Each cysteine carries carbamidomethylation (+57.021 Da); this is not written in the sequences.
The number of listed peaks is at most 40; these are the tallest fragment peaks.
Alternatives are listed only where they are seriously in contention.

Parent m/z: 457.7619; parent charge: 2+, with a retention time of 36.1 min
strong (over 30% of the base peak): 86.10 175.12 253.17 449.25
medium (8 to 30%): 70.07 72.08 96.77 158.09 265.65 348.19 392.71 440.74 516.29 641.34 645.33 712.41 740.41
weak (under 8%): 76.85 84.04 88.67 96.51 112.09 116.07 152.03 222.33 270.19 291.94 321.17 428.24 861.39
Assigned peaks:
- 175.12: y1
- 516.29: y4
- 645.33: y5
- 270.19: b2
- 641.34: b5
- 321.17: b5^2
- 740.41: b6
- 158.09: y1-17
- 392.71: y6-17^2
- 253.17: b2-17
- 712.41: a6
- 449.25: precursor-17^2
- 72.08: immonium V
- 84.04: immonium E-18
- 86.10: immonium L/I
- 112.09: immonium R-17
Sequence: LRENQVR (98%)
Theoretical neutral mass: 913.5094 Da
Precursor error: -0.1 ppm
Share of listed intensity explained: 75%
Backbone bonds with an ion: 4 of 6
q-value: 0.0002
Source protein: Isochorismate synthase EntC (entC, P0AEJ3)
Position in protein: 351-357
Taxon: Escherichia coli
Measured neutral mass: 913.509 Da
Residues whose order the peaks leave open: L1-R2, N4-Q5

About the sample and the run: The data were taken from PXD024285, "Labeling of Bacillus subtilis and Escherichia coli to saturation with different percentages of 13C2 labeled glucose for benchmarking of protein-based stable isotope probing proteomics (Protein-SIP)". The study's record names Escherichia coli and Bacillus subtilis subsp. subtilis 6051-HGW. Sample conditions: strain: K12; material: cells; medium: M9 minimal medium with glucose; treatment: glucose-2-13C labeling; dose: 0% 13C2 glucose (natural abundance). Protease: trypsin. Instrument: Q Exactive Plus, HCD.